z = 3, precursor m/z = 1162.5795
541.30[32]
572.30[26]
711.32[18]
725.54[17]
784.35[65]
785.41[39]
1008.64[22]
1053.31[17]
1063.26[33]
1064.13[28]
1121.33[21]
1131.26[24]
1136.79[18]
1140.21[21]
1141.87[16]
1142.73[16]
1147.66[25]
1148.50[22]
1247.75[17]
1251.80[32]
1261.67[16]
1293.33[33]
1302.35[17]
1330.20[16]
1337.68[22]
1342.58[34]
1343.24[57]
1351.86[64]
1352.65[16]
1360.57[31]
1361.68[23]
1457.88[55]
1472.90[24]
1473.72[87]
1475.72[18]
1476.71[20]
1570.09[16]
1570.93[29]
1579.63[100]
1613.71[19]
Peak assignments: 572.30 is y4, 784.35 is y6, 1147.66 is y9, 1360.57 is y11, 1475.72 is y12, 1579.63 is y27^2+, 1053.31 is y27^3+, 541.30 is b3, 711.32 is b5, 1337.68 is b11, 1613.71 is b13, 1063.26 is b17^2+, 1251.80 is b20^2+, 1302.35 is b21^2+, 1351.86 is b22^2+, 1457.88 is b24^2+, 1293.33 is b21-18^2+, 1342.58 is y11-18 or b22-18^2+, 785.41 is y6 M+1, 1148.50 is y9 M+1, 1361.68 is y11 M+1, 1476.71 is y12 M+1
Rank 1: (+229.16)-VPDGLPSALEQ(+0.98)LYMEHN(+0.98)NVYTVPDSYFR
Certainty: weak, 45%
Other contenders: (+229.16)-VPDGLPSALEQLYMEHN(+0.98)N(+0.98)VYTVPDSYFR, very weak, 25%; (+229.16)-VPDGLPSALEQ(+0.98)LYMEHNN(+0.98)VYTVPDSYFR, very weak, 10%; (+229.16)-VPDGLPSALEQLYMEHN(+0.98)NVYTVPDSYFR isolated at M+1, very weak, 5%
From protein: Fibromodulin (FMOD, Q06828); Location: 238-265; Protein's organism: Homo sapiens

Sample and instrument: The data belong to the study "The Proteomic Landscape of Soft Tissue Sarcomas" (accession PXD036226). The biological material was derived from Homo sapiens. The sample: material: formalin-fixed paraffin-embedded tumour tissue; clinical group: soft tissue sarcoma; mixed: 10 sarcoma patient samples plus pooled reference; fraction: high-pH fraction 04. The peptides result from digestion with trypsin. The fragmentation method was CID, and the measurements were made on Orbitrap Fusion Lumos. MS2 resolution: low (0.5 m/z tolerance).